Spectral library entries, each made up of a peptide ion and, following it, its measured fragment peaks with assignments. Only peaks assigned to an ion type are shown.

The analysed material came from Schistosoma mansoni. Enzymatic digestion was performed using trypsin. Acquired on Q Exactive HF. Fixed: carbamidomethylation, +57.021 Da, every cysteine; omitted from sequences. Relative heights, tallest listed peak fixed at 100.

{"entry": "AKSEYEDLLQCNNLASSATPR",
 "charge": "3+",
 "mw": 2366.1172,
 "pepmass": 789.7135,
 "mz_values": [175.1167, 200.1384, 242.1501, 255.1450, 272.1710, 275.0801, 342.1765, 399.1799, 408.1368, 531.2894, 618.3178, 689.3558, 802.4427, 823.3510, 936.4290, 1190.5466],
 "intensity_values": [6.70, 2.93, 4.94, 8.36, 12.17, 2.95, 4.00, 5.73, 3.49, 9.03, 62.99, 100.00, 14.76, 6.22, 8.50, 8.83],
 "ion": ["y1", "b2", "int. LQ", "y2-17", "y2", "int. CN", "int. NNL", "b4-17", "int. YED", "y5", "y6", "y7", "y8", "b7", "b8", "y11"]}
Reliability: 99%

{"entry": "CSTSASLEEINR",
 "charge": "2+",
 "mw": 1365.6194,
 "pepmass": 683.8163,
 "mz_values": [175.1183, 220.0746, 248.0698, 331.1068, 660.3276, 773.4158, 860.4448, 931.4852, 1018.5157, 1119.5673],
 "intensity_values": [53.15, 12.56, 10.41, 14.81, 19.41, 27.30, 100.00, 27.50, 67.92, 65.14],
 "ion": ["y1", "a2", "b2", "b3-18", "y5", "y6", "y7", "y8", "y9", "y10"]}
Reliability: 99%

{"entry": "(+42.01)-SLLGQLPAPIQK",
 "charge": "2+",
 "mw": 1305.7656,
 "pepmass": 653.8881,
 "mz_values": [101.0714, 129.1016, 147.1125, 186.0869, 225.1231, 243.1333, 258.1438, 275.1704, 299.1706, 339.2026, 356.2166, 413.2406, 485.3076, 766.4839, 951.5593],
 "intensity_values": [7.18, 28.84, 8.03, 7.17, 70.23, 53.98, 11.02, 14.50, 11.99, 13.17, 47.96, 12.23, 100.00, 17.03, 30.97],
 "ion": ["imm Q", "y1-18", "y1", "int. GQ", "b2-18", "b2", "y2-17", "y2", "int. LGQ", "int. QLP", "b3", "b4", "y4", "y7", "y9"]}
Reliability: 99%

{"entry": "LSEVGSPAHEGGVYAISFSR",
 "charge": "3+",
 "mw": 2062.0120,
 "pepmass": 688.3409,
 "mz_values": [173.1281, 175.1187, 183.1122, 201.1228, 312.1540, 330.1650, 496.2495, 609.3341, 680.3702, 843.4305, 892.4346, 1056.5457, 1167.5771, 1185.5876, 1322.6479, 1393.6760, 1490.7272],
 "intensity_values": [13.34, 11.46, 20.04, 16.59, 20.36, 8.65, 25.32, 13.93, 21.90, 33.35, 4.70, 100.00, 5.00, 79.39, 31.37, 9.70, 8.26],
 "ion": ["a2", "y1", "b2-18", "b2", "b3-18", "b3", "y4", "y5", "y6", "y7", "b18-18^2+", "y10", "y11-18", "y11", "y12", "y13", "y14"]}
Reliability: 99%

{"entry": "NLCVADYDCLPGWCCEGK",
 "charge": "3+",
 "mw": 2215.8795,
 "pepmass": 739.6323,
 "mz_values": [155.0802, 159.0913, 200.1390, 204.1335, 228.1335, 232.1108, 251.1020, 260.1061, 279.0966, 388.1638, 446.1688, 450.1103, 487.2333, 493.2076, 497.1965, 653.2369, 661.2170, 673.2976, 790.2649, 839.3148, 896.3392, 975.3799, 993.3895],
 "intensity_values": [3.12, 13.65, 12.93, 5.59, 8.40, 7.36, 3.62, 4.54, 4.49, 9.56, 3.67, 4.58, 8.57, 10.17, 3.06, 16.21, 3.26, 4.76, 7.90, 7.96, 20.80, 5.36, 100.00],
 "ion": ["int. PG", "imm W", "a2", "y2", "b2", "int. CV-28", "int. DY-28", "int. CV", "int. DY", "b3", "int. CVAD", "int. CCE", "b4", "y4", "y8^2+", "y5", "int. PGWCC", "b6", "int. PGWCCE", "y6", "y7", "y8-18", "y8"]}
Reliability: 99%